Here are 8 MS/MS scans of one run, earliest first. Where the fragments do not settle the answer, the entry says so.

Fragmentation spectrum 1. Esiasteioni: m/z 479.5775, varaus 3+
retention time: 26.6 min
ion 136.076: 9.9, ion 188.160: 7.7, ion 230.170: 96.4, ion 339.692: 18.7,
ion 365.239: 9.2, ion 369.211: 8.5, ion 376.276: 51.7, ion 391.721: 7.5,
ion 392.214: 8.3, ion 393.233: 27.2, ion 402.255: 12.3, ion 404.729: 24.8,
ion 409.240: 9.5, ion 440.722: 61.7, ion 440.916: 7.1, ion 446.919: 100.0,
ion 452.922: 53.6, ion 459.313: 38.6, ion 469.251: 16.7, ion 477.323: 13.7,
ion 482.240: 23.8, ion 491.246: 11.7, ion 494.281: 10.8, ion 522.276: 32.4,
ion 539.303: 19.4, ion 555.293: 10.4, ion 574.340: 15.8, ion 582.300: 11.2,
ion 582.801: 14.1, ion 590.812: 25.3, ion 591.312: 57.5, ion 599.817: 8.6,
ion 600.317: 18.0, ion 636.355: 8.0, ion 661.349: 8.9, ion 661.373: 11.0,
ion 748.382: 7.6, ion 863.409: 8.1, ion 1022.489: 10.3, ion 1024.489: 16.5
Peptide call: (tmt)-YERSDT(ph)K(tmt), probability 98%
Intensity explained: 59%
Bond coverage: 5 of 6
Stretches of unproven order: S4-D5
Peak labels: immonium Y = 136.076; tag ion = 230.170; b3^2 = 339.692; a1 = 365.239; y1 = 376.276; b1 = 393.233; y5-98^2 = 409.240; b5^2 = 440.722; parent-98^3 = 446.919; y2-98 = 459.313; b6-98^2 = 482.240; a2 = 494.281; b2 = 522.276; y3-98 = 574.340; b3-17 = 661.349; y4-98 = 661.373; b4-17 = 748.382; b5-17 = 863.409

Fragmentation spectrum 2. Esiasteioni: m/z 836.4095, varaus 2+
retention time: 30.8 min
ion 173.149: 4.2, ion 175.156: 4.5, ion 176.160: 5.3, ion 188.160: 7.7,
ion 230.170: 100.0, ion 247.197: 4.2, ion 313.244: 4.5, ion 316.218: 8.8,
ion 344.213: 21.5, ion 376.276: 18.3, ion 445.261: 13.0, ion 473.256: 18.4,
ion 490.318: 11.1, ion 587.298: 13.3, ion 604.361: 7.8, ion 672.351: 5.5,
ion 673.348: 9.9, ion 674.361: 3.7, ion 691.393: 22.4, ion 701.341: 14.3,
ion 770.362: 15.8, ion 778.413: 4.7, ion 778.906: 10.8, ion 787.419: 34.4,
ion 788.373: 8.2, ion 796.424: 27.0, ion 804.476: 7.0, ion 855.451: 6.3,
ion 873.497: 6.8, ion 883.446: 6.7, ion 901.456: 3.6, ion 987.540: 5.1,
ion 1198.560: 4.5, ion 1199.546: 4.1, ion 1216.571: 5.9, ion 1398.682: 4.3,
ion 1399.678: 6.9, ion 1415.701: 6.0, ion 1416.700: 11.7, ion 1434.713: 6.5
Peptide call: (tmt)-NENNS(ph)ISNNK(tmt), probability 98%
Intensity explained: 71%
Bond coverage: 9 of 9
Stretches of unproven order: none
Peak labels: tag ion = 230.170; a1 = 316.218; b1 = 344.213; y1 = 376.276; a2 = 445.261; b2 = 473.256; y2 = 490.318; b3 = 587.298; y3 = 604.361; a4 = 673.348; y4-17 = 674.361; y4 = 691.393; b4 = 701.341; b5-98 = 770.362; parent-98^2 = 787.419; y5 = 804.476; y6-98 = 873.497; b6-98 = 883.446; y7-98 = 987.540; b9-98 = 1198.560

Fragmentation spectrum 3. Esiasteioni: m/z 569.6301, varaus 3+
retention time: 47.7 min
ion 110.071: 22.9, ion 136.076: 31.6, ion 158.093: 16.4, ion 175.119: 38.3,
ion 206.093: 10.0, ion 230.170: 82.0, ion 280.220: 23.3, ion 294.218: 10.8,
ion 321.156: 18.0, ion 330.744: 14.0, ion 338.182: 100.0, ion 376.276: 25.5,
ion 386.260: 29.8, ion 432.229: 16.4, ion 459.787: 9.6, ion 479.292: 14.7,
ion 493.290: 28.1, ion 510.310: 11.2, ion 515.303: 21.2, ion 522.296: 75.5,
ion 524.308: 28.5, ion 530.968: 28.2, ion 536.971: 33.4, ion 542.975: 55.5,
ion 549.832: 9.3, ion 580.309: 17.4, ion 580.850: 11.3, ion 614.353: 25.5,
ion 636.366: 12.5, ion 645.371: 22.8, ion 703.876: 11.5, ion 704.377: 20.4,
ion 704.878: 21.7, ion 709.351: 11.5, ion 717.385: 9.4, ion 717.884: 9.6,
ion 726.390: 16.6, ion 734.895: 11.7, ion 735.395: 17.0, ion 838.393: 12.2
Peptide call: (tmt)-K(tmt)TT(ph)EEIEYR, probability 75%; else (tmt)-K(tmt)T(ph)TEEIEYR, probability 25%
Peak labels for the first candidate: immonium Y = 136.076; y1-17 = 158.093; y1 = 175.119; tag ion = 230.170; b1^2 = 294.218; y2-17 = 321.156; y2 = 338.182; b3-98^2 = 386.260; b5-98^2 = 515.303; parent-98^3 = 536.971; y4 = 580.309; b7-98^2 = 636.366; y5 = 709.351; y6 = 838.393

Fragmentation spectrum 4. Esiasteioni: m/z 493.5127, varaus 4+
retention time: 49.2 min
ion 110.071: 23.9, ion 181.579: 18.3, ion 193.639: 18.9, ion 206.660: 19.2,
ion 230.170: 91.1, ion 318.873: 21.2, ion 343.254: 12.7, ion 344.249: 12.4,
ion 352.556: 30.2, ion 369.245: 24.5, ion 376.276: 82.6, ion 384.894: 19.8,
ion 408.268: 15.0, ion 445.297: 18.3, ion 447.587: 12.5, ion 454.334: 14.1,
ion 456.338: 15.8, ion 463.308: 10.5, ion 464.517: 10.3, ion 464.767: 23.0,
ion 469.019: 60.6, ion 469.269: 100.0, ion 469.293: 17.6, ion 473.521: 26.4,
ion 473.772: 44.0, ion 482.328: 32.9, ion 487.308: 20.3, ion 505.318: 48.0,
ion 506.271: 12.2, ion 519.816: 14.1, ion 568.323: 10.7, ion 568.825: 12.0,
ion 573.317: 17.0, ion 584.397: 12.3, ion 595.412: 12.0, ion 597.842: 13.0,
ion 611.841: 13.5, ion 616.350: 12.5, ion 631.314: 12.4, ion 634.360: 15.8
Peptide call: (tmt)-RIIEGRESS(ph)EEK(tmt), probability 70%; else (tmt)-RIIEGRES(ph)SEEK(tmt), probability 30%
Peak labels for the first candidate: b1^2 = 193.639; tag ion = 230.170; b6^3 = 318.873; y1 = 376.276; parent-98^4 = 469.019; parent-98^4 13C = 469.269; b6-17^2 = 469.293; b2-17 = 482.328; y2-18 = 487.308; y2 = 505.318; b3-17 = 595.412; y3-18 = 616.350; y9-98^2 = 631.314; y3 = 634.360

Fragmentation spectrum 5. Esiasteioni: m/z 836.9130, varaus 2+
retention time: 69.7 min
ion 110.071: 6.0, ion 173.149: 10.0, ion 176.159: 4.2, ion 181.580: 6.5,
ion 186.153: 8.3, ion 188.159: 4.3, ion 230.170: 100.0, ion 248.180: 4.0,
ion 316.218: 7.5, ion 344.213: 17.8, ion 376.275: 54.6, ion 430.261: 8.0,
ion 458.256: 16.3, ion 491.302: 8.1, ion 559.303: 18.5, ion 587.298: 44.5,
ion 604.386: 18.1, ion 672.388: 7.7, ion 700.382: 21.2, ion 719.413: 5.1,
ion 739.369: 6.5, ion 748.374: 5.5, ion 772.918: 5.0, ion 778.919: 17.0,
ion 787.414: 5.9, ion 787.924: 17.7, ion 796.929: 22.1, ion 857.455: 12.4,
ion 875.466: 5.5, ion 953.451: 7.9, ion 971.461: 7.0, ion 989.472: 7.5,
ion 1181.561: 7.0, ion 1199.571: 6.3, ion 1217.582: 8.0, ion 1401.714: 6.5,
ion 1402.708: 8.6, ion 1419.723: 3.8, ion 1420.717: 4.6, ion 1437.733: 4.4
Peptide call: (tmt)-NNELSS(ph)DLDK(tmt), probability 95%
Intensity explained: 69%
Bond coverage: 9 of 9
Stretches of unproven order: none
Peak labels: tag ion = 230.170; a1 = 316.218; b1 = 344.213; y1 = 376.275; a2 = 430.261; b2 = 458.256; y2 = 491.302; a3 = 559.303; b3 = 587.298; y3 = 604.386; a4 = 672.388; b4 = 700.382; y4 = 719.413; b5 = 787.414; parent-98^2 = 787.924; y6-98 = 875.466; b7-98 = 971.461; b9-98 = 1199.571

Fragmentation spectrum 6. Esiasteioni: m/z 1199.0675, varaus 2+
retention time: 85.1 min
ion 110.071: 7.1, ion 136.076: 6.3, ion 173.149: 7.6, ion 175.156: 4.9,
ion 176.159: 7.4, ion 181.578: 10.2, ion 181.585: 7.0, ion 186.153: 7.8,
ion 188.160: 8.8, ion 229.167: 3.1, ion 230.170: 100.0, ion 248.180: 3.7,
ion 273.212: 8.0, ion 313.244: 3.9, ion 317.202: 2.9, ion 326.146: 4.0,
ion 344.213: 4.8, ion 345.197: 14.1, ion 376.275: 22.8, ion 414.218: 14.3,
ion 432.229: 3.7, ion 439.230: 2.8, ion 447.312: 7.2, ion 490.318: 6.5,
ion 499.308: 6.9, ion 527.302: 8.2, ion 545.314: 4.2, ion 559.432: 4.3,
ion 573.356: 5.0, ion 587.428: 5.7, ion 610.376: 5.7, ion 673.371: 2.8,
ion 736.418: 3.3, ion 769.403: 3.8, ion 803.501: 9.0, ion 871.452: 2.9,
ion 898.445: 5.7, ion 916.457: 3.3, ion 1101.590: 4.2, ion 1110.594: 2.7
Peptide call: (tmt)-DSIQNEY(ph)PNNLYM(ox)NK(tmt), probability 65%; else (tmt)-DSIQNEYPNNLY(ph)M(ox)NK(tmt), probability 35%
Peak labels for the first candidate: immonium Y = 136.076; tag ion = 230.170; a1 = 317.202; int. PNN = 326.146; b1 = 345.197; y1 = 376.275; b2-18 = 414.218; b2 = 432.229; int. PNNL = 439.230; y2 = 490.318; b3-18 = 527.302; b3 = 545.314; y3-64 = 573.356; b4 = 673.371; y4-64 = 736.418; b5-18 = 769.403; b6-18 = 898.445; b6 = 916.457

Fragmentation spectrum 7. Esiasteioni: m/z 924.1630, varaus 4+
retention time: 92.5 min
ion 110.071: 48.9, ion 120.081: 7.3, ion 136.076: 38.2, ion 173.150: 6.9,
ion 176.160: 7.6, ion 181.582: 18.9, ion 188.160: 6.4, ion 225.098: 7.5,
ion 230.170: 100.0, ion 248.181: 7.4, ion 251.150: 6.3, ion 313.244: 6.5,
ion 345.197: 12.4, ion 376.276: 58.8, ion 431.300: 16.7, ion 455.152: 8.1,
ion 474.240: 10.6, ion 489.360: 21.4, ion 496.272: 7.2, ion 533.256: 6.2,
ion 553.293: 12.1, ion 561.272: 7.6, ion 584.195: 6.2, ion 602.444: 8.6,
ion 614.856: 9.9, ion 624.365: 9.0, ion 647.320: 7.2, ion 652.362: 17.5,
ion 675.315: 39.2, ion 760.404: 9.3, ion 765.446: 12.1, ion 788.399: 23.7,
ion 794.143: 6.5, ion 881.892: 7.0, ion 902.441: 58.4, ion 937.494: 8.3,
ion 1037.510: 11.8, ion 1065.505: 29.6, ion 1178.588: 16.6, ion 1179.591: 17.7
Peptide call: (tmt)-DESNLNYLHS(ph)DDEVFM(ox)DNSS(ph)DQK(tmt)K(tmt), probability 40%; else (tmt)-DESNLNYLHS(ph)DDEVFM(ox)DNS(ph)SDQK(tmt)K(tmt), probability 35%; else (tmt)-DESNLNYLHSDDEVFM(ox)DNS(ph)S(ph)DQK(tmt)K(tmt), probability 20%
Peak labels for the first candidate: immonium H = 110.071; immonium F = 120.081; immonium Y = 136.076; tag ion = 230.170; int. LH = 251.150; b1 = 345.197; y1 = 376.276; y3^2 = 431.300; b2 = 474.240; b3 = 561.272; a4 = 647.320; b4 = 675.315; a5 = 760.404; b5 = 788.399; b6 = 902.441; a7 = 1037.510; b7 = 1065.505; b8 = 1178.588; b8 13C = 1179.591

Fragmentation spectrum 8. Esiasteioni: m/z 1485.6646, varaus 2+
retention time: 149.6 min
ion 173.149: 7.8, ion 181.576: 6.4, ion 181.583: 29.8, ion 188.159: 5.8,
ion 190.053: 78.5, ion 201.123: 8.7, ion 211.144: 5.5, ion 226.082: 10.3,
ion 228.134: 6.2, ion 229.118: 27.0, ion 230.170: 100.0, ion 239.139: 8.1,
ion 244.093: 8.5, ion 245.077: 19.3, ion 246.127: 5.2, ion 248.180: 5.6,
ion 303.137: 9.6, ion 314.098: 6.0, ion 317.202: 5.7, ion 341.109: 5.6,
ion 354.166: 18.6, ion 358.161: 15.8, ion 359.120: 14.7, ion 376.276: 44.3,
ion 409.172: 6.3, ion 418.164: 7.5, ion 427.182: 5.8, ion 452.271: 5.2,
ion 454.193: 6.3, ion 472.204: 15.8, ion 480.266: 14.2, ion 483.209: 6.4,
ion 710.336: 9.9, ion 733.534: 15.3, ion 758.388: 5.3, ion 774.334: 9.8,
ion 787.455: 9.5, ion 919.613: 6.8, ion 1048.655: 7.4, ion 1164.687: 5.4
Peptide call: (ac)-M(ox)LDENLSC(cam)LFDES(ph)DDEWK(tmt)K(tmt), probability 75%; else (ac)-M(ox)LDENLS(ph)C(cam)LFDESDDEWK(tmt)K(tmt), probability 15%
Peak labels for the first candidate: b1 = 190.053; tag ion = 230.170; b2-64 = 239.139; b2 = 303.137; int. DEN-18 = 341.109; b3-64 = 354.166; int. LDE = 358.161; int. DEN = 359.120; y1 = 376.276; b3 = 418.164; int. LDEN = 472.204; b4-64 = 483.209; b6-64 = 710.336; y2 = 733.534; b6 = 774.334; y3 = 919.613; y4 = 1048.655

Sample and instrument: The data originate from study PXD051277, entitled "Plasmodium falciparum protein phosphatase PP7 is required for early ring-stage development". Biological source: Plasmodium falciparum 3D7. The sample: strain: 3D7 DiCre PP7-HA:loxP; material: schizonts (saponin-lysed parasite pellet); medium: RPMI 1640 with Albumax II in human erythrocytes; extract: SMOAC phosphopeptide enrichment, basic reversed-phase fractionation; tmt channels: vehicle (DMSO) vs rapamycin-induced PP7 disruption, 5 each; fraction: fraction 4. Digestion was done with trypsin. Mass spectrometer Orbitrap Eclipse, fragmentation HCD.